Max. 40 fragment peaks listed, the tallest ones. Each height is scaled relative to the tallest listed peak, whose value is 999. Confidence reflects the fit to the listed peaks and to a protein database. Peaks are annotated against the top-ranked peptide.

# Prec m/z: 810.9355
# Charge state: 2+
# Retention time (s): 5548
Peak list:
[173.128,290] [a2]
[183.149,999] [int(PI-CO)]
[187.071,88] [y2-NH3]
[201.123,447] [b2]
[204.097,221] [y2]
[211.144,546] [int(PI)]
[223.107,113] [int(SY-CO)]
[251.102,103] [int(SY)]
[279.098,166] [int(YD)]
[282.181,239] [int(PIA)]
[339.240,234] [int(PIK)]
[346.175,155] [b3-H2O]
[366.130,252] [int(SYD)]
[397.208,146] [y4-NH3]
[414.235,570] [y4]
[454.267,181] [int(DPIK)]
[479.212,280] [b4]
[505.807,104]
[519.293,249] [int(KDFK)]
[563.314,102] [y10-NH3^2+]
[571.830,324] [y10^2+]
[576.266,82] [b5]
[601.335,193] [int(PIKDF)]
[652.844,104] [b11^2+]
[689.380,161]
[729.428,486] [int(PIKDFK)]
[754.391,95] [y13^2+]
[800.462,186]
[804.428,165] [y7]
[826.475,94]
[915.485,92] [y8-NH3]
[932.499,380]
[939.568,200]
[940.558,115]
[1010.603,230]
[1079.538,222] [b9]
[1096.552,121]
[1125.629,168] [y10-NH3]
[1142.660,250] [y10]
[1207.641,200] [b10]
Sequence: LSYDPIKDFKPIAN, very high
Precursor mass error: +0.3 ppm | From protein: Extra-cytoplasmic Solute Receptor protein (bug, Q1LR19) | Protein positions: 109-122 | Organism: Cupriavidus metallidurans | Precursor neutral mass: 1619.856 Da | Order taken from the database: Y3-D4, I6-K7, D8-F9, A13-N14

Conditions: Organism(s): Cupriavidus metallidurans CH34. Experimental condition: medium: Tris-buffered mineral salt medium with sodium gluconate. Proteolysis was carried out with trypsin. Fragmentation: HCD; instrument: Orbitrap Exploris 480.